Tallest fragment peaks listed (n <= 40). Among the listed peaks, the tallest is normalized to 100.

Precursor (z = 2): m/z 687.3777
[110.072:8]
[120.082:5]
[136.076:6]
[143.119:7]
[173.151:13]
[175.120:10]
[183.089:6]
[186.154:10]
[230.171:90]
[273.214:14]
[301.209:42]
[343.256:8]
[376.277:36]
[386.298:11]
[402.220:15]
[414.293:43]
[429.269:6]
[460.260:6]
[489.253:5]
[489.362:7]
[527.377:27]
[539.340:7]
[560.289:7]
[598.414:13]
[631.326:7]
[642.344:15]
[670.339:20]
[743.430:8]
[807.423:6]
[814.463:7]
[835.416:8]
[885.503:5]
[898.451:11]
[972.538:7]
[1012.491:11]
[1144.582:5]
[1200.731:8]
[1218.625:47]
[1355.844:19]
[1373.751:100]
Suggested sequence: (+229.16)-GDSAAGFYK(+229.16) (very high)
Modifications: a TMT 6/10/11-plex tag on the N-terminus and a TMT 6/10/11-plex tag on K9; Molecular formula: C57[13C]8H98N12[15N]2O18; Calculated mass: 1372.7393 Da; Error: +1.2 ppm; Intensity explained: 49%; Bonds covered: 6 of 8; Source protein: Probable extra-cytoplasmic solute receptor (H16_B0066, Q0K552); Protein positions: 276-284; Observed mass: 1372.741 Da; Order not fixed by the main ion series: G1-D2, G6-F7
Peak assignments: y1 at 376.277 | y2 at 539.340 | y4 at 743.430 | y5 at 814.463 | y6 at 885.503 | y7 at 972.538 | b2 at 402.220 | b3 at 489.253 | b4 at 560.289 | b5 at 631.326 | b7 at 835.416 | b6-H2O at 670.339 | a7 at 807.423 | parent at 1373.751 | imm. F at 120.082 | imm. Y at 136.076 | whole tag at 230.171

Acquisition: The sample was taken from Cupriavidus necator H16. Experimental condition: strain: H16; material: cells. Proteolytic enzyme: trypsin. Spectra were acquired on Q Exactive. These are deconvoluted peaks, so an ion of higher charge, the precursor included, can appear at its 1+ m/z.